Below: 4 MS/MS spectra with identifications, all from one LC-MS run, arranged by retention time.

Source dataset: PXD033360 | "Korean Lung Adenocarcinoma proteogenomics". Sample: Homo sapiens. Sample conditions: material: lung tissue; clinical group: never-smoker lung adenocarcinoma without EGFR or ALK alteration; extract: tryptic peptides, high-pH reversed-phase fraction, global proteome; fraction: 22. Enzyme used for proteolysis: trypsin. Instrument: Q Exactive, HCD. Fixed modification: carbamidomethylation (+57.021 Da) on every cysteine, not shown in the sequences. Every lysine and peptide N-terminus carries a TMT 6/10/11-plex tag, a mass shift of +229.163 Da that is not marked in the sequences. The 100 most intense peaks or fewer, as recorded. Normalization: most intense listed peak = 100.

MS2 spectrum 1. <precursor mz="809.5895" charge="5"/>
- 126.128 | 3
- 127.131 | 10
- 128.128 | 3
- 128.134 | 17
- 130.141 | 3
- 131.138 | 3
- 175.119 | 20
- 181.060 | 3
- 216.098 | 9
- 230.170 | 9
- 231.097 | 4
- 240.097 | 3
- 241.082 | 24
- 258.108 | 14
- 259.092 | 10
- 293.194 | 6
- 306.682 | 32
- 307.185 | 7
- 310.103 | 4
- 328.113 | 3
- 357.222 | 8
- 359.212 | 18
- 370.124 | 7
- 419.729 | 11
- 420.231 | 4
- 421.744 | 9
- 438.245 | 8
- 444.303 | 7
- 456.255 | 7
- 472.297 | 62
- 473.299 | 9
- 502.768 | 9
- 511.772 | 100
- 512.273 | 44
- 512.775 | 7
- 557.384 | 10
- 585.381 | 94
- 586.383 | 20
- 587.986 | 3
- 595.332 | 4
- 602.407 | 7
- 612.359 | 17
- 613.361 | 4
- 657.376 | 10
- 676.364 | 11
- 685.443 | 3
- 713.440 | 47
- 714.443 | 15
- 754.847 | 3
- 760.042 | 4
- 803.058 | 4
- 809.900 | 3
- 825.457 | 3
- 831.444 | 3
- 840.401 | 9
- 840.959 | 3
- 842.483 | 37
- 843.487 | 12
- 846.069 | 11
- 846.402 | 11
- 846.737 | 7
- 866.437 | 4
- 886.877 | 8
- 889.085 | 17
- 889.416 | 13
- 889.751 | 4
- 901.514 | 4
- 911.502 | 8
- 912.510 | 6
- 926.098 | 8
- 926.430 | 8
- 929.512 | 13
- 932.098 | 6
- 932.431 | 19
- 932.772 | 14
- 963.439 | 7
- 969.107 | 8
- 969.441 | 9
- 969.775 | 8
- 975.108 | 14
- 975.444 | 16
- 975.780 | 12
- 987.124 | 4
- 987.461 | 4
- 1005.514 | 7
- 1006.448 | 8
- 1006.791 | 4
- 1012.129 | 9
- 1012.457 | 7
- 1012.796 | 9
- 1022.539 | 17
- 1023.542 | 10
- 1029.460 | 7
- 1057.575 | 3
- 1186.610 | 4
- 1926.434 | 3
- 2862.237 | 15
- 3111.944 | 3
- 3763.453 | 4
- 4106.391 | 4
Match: ELLQESQEEEEEEEEEM[+15.9949]PSKDPSPEPPSRR
How sure: 90%
Other candidates: none
PTMs: oxidation on M17
Calculated monoisotopic mass: 4042.8843 Da
Organism: Homo sapiens
Interpreted peaks: 175.119: y(1); 612.359: y(5); 306.682: y(5)++; 419.729: y(7)++; 1022.539: y(9); 511.772: y(9)++; 359.212: b(1); 472.297: b(2); 585.381: b(3); 713.440: b(4); 842.483: b(5); 929.512: b(6); 1057.575: b(7); 1186.610: b(8); 595.332: y(5)-NH3; 1005.514: y(9)-NH3; 502.768: y(9)-H2O++; 831.444: y(13)-NH3++; 825.457: b(5)-NH3; 911.502: b(6)-H2O; 444.303: a(2); 557.384: a(3); 685.443: a(4); 901.514: a(6); 216.098: SQ internal; 231.097: EE-CO internal; 240.097: QE-H2O internal; 241.082: EE-H2O internal; 258.108: QE internal; 259.092: EE internal; 438.245: PPSR internal; 657.376: PSKD internal; 230.170: cleaved tag; 126.128: tag reporter; 127.131: tag reporter; 128.128: tag reporter; 128.134: tag reporter; 130.141: tag reporter; 131.138: tag reporter; 307.185: y(5)++ M+1; 420.231: y(7)++ M+1; 473.299: b(2) M+1; 512.273: y(9)++ M+1; 512.775: y(9)++ M+2; 586.383: b(3) M+1; 613.361: y(5) M+1; 714.443: b(4) M+1; 843.487: b(5) M+1; 912.510: b(6)-H2O M+1; 1023.542: y(9) M+1

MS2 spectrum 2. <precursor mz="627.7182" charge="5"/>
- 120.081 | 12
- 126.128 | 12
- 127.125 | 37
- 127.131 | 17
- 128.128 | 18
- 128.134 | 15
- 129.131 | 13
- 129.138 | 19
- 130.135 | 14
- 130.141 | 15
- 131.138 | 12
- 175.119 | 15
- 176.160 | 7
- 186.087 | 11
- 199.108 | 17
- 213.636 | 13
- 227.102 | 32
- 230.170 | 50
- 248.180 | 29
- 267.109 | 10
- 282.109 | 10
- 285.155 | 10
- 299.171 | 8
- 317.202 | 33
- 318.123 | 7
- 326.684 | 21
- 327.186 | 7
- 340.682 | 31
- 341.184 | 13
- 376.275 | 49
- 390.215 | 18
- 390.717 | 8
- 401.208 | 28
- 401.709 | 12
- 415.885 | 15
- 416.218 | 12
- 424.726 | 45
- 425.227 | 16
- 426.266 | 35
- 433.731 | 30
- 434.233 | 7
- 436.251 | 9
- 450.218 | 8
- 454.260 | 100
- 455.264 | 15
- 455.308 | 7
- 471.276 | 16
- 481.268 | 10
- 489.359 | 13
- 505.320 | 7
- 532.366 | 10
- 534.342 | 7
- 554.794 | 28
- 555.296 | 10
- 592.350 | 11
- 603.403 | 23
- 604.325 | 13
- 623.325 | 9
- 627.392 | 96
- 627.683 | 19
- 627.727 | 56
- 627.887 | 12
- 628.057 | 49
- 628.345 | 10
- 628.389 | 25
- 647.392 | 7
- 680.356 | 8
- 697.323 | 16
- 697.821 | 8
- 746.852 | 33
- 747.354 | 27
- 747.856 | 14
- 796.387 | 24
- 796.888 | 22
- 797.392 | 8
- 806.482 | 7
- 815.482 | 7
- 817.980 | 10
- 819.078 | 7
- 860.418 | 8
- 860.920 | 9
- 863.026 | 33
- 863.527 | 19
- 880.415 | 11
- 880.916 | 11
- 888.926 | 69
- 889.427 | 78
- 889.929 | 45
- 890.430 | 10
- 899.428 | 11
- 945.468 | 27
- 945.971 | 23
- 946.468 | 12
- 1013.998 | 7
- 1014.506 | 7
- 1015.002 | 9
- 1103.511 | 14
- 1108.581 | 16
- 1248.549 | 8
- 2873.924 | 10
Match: SHPEVSIEHLGQVVQCSREEGLVCR
How sure: 99%
Other candidates: none
PTMs: only the fixed ones
Calculated monoisotopic mass: 3133.5600 Da
Organism: Homo sapiens
Interpreted peaks: 175.119: y(1); 604.325: y(5); 697.323: y(11)++; 746.852: y(12)++; 796.387: y(13)++; 860.418: y(14)++; 888.926: y(15)++; 945.468: y(16)++; 1013.998: y(17)++; 819.078: y(21)+++; 317.202: b(1); 454.260: b(2); 680.356: b(4); 340.682: b(4)++; 390.215: b(5)++; 433.731: b(6)++; 1108.581: b(8); 554.794: b(8)++; 623.325: b(9)++; 415.885: b(9)+++; 318.123: y(2)-NH3; 1248.549: y(10)-NH3; 880.415: y(15)-NH3++; 436.251: b(2)-H2O; 424.726: b(6)-H2O++; 481.268: b(7)-H2O++; 426.266: a(2); 186.087: GQ internal; 199.108: PE-CO internal; 227.102: PE internal; 267.109: EH internal; 285.155: GQV internal; 299.171: LGQ internal; 455.264: QVVQ internal; 230.170: cleaved tag; 126.128: tag reporter; 127.125: tag reporter; 127.131: tag reporter; 128.128: tag reporter; 128.134: tag reporter; 129.131: tag reporter; 129.138: tag reporter; 130.135: tag reporter; 130.141: tag reporter; 131.138: tag reporter; 341.184: b(4)++ M+1; 390.717: b(5)++ M+1; 416.218: b(9)+++ M+1; 425.227: b(6)-H2O++ M+1; 434.233: b(6)++ M+1; 555.296: b(8)++ M+1; 697.821: y(11)++ M+1; 747.354: y(12)++ M+1; 747.856: y(12)++ M+2; 796.888: y(13)++ M+1; 797.392: y(13)++ M+2; 860.920: y(14)++ M+1; 880.916: y(15)-NH3++ M+1; 889.427: y(15)++ M+1; 889.929: y(15)++ M+2; 890.430: y(15)++ M+3; 945.971: y(16)++ M+1; 946.468: y(16)++ M+2; 1014.506: y(17)++ M+1; 1015.002: y(17)++ M+2

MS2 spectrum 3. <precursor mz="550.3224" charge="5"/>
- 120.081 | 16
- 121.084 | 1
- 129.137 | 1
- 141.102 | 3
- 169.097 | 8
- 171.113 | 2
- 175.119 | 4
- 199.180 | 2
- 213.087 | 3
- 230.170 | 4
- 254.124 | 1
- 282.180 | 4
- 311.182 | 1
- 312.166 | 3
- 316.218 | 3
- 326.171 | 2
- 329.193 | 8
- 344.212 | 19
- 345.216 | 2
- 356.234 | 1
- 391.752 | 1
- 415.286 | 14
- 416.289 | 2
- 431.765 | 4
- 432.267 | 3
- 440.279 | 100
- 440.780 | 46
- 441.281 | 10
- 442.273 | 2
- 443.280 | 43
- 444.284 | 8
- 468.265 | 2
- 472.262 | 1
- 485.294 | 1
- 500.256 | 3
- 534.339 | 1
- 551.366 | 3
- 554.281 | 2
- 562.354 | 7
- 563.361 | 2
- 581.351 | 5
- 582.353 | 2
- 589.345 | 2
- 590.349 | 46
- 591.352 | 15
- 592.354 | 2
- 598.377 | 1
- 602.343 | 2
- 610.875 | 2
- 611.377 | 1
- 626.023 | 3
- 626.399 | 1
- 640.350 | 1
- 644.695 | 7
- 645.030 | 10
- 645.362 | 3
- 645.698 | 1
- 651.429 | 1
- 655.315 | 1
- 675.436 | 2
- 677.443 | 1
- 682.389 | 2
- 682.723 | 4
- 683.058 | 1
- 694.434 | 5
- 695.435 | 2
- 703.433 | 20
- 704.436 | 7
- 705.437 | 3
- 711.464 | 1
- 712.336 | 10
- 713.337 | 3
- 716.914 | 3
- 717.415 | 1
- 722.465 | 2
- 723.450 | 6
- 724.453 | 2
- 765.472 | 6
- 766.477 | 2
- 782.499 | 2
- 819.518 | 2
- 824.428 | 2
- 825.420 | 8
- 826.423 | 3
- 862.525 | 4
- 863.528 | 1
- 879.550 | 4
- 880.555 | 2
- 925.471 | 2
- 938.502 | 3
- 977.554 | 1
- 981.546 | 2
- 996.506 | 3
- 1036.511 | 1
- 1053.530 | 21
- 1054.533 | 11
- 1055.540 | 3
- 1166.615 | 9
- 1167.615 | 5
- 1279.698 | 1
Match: NVFIIGATNRPDIIDPAILRPGR
How sure: 99%
Other candidates: none
PTMs: only the fixed ones
Calculated monoisotopic mass: 2746.5809 Da
Organism: Homo sapiens
Interpreted peaks: 175.119: y(1); 329.193: y(3); 485.294: y(4); 598.377: y(5); 711.464: y(6); 356.234: y(6)++; 782.499: y(7); 391.752: y(7)++; 879.550: y(8); 440.279: y(8)++; 610.875: y(11)++; 716.914: y(13)++; 644.695: y(18)+++; 682.389: y(19)+++; 344.212: b(1); 443.280: b(2); 590.349: b(3); 703.433: b(4); 311.182: y(3)-H2O; 312.166: y(3)-NH3; 468.265: y(4)-NH3; 581.351: y(5)-NH3; 694.434: y(6)-NH3; 765.472: y(7)-NH3; 862.525: y(8)-NH3; 431.765: y(8)-NH3++; 977.554: y(9)-NH3; 316.218: a(1); 415.286: a(2); 562.354: a(3); 675.436: a(4); 141.102: PA-CO internal; 169.097: PA internal; 171.113: IG internal; 213.087: PD internal; 282.180: PAI internal; 326.171: PDI internal; 551.366: PAILR internal; 554.281: PDIID internal; 120.081: imm(F); 230.170: cleaved tag; 129.137: tag reporter; 121.084: imm(F) M+1; 345.216: b(1) M+1; 416.289: a(2) M+1; 432.267: y(8)-NH3++ M+1; 440.780: y(8)++ M+1; 441.281: y(8)++ M+2; 444.284: b(2) M+1; 563.361: a(3) M+1; 582.353: y(5)-NH3 M+1; 591.352: b(3) M+1; 592.354: b(3) M+2; 611.377: y(11)++ M+1; 645.030: y(18)+++ M+1; 645.362: y(18)+++ M+2; 645.698: y(18)+++ M+3; 682.723: y(19)+++ M+1; 683.058: y(19)+++ M+2; 695.435: y(6)-NH3 M+1; 704.436: b(4) M+1; 705.437: b(4) M+2; 717.415: y(13)++ M+1; 766.477: y(7)-NH3 M+1; 863.528: y(8)-NH3 M+1; 880.555: y(8) M+1

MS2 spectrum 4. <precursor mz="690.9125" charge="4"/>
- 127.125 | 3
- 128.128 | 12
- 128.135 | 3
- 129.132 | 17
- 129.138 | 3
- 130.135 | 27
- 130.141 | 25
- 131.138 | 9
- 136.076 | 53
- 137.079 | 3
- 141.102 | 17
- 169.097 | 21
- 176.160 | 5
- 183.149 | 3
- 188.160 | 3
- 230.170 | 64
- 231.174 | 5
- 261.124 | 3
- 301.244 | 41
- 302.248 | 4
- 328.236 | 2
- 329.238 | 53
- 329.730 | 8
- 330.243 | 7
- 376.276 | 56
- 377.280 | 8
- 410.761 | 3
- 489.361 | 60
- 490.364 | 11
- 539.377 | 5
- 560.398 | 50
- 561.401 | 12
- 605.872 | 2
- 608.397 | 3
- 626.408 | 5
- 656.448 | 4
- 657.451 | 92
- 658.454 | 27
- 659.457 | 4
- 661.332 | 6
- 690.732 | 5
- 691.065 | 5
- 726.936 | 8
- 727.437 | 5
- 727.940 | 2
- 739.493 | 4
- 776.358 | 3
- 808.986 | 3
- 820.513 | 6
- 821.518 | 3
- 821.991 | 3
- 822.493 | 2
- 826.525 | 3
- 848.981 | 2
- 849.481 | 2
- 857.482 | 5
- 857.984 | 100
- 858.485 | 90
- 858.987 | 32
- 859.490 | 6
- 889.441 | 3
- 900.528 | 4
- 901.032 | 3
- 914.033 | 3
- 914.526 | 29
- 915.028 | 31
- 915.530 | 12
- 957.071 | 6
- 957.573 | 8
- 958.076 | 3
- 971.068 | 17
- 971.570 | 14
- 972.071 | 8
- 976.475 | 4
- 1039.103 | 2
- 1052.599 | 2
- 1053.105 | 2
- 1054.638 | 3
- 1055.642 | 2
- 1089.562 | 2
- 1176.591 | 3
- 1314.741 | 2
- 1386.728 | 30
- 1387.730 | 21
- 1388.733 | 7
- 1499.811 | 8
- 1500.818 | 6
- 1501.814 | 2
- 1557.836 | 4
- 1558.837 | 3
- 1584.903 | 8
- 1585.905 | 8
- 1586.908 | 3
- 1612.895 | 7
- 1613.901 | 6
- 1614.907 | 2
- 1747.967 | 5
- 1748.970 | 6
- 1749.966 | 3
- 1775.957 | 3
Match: VPISLSIDRLEFDLLYPAIK
How sure: 99%
Other candidates: none
PTMs: only the fixed ones
Calculated monoisotopic mass: 2759.6243 Da
Organism: Homo sapiens
Interpreted peaks: 376.276: y(1); 489.361: y(2); 560.398: y(3); 657.451: y(4); 820.513: y(5); 410.761: y(5)++; 329.238: b(1); 539.377: b(3); 626.408: b(4); 739.493: b(5); 826.525: b(6); 1054.638: b(8); 605.872: b(9)++; 726.936: b(11)++; 857.984: b(13)++; 914.526: b(14)++; 971.068: b(15)++; 1052.599: b(16)++; 608.397: b(4)-H2O; 848.981: b(13)-H2O++; 301.244: a(1); 141.102: PA-CO internal; 169.097: PA internal; 261.124: YP internal; 136.076: imm(Y); 230.170: cleaved tag; 127.125: tag reporter; 128.128: tag reporter; 128.135: tag reporter; 129.132: tag reporter; 129.138: tag reporter; 130.135: tag reporter; 130.141: tag reporter; 131.138: tag reporter; 137.079: imm(Y) M+1; 231.174: cleaved tag M+1; 302.248: a(1) M+1; 330.243: b(1) M+1; 377.280: y(1) M+1; 490.364: y(2) M+1; 561.401: y(3) M+1; 658.454: y(4) M+1; 659.457: y(4) M+2; 727.437: b(11)++ M+1; 727.940: b(11)++ M+2; 821.518: y(5) M+1; 849.481: b(13)-H2O++ M+1; 858.485: b(13)++ M+1; 858.987: b(13)++ M+2; 859.490: b(13)++ M+3; 915.028: b(14)++ M+1; 915.530: b(14)++ M+2; 971.570: b(15)++ M+1; 972.071: b(15)++ M+2; 1053.105: b(16)++ M+1; 1055.642: b(8) M+1